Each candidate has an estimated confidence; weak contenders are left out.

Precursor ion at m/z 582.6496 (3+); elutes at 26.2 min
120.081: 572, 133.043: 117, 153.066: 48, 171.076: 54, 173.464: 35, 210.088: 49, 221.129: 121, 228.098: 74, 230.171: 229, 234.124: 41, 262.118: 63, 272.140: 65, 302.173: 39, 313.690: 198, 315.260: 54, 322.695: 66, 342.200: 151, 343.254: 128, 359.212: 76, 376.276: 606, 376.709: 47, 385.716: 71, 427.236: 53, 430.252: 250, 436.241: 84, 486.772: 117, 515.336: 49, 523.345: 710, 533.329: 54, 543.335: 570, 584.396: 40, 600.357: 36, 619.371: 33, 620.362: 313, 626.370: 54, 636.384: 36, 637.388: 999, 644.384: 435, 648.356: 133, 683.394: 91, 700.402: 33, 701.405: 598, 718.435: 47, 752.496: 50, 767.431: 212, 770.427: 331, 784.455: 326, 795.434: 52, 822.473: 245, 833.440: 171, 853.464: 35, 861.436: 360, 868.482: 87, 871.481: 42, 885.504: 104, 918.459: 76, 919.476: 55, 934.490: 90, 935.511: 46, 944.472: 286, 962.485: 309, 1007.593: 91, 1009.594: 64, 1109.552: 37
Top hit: (tmt)-EALTGC(cam)TFNFK(tmt) 99%
Modified residues: a TMT 6/10/11-plex tag on the N-terminus, carbamidomethylation on C6 and a TMT 6/10/11-plex tag on K11
Precursor mass error: +2.6 ppm
Matched intensity: 72%
Bonds covered: 10 of 10
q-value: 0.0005
Protein: DnaJ-like protein (CHLRE_17g701500v5, A0A2K3CNY6)
Organism: Chlamydomonas reinhardtii
Measured neutral mass: 1744.927 Da
Explained peaks:
120.08 Imm-F
133.04 Imm-C(cam)
230.17 intact tag
234.12 int. FN-CO
262.12 int. FN
359.21 b1
376.28 y1
430.25 b2
515.34 a3
523.35 y2
543.34 b3
620.36 y3-NH3
626.37 b4-H2O
637.39 y3
644.38 b4
683.39 b5-H2O
701.41 b5
767.43 y4-NH3
784.46 y4
833.44 a6
861.44 b6
868.48 y5-NH3
885.50 y5
934.49 a7
944.47 b7-H2O
962.49 b7
1109.55 b8

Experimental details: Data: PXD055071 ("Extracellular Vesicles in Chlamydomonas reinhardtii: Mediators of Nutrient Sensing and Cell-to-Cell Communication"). Species sampled: Chlamydomonas reinhardtii. Experimental condition: material: extracellular vesicles from culture medium. Enzyme used for proteolysis: trypsin. Spectra were recorded on Orbitrap Fusion using HCD fragmentation.